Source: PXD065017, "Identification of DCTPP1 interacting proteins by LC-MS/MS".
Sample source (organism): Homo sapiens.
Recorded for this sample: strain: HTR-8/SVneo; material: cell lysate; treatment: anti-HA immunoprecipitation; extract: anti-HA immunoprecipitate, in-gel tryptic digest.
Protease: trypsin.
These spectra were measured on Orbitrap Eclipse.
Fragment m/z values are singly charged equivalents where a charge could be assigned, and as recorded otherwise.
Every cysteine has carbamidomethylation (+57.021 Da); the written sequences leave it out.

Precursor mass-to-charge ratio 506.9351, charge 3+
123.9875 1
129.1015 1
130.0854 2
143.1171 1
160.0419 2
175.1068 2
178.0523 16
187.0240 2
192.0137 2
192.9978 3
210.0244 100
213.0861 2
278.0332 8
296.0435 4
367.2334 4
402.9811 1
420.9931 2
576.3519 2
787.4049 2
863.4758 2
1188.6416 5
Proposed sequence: TTGAPDITWGMLKK - 60%
Annotation:
m/z 129.10: y1-H2O
m/z 130.09: y1-NH3
m/z 175.11: a2
m/z 576.35: y5
m/z 863.48: y7
m/z 1188.64: y10